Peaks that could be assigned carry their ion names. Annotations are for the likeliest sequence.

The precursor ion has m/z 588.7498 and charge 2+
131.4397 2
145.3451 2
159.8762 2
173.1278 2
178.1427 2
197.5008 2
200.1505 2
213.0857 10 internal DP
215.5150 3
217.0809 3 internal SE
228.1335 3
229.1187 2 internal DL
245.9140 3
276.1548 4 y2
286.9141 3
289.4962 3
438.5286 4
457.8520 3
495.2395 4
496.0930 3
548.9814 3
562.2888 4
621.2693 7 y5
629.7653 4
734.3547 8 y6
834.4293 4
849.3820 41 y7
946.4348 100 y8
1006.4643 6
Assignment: DDPDLSEEEK [near certain]
Backbone bonds with an ion: 5 of 9
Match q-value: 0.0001
Observed mass: 1175.485 Da

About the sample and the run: Source organism: Arabidopsis thaliana. Sample conditions: strain: Col-0; extract: anti-YFP co-immunoprecipitate. Digestion of the proteins employed trypsin. Instrument for these spectra: Q Exactive. Note that fragments of known charge are reported as if singly charged.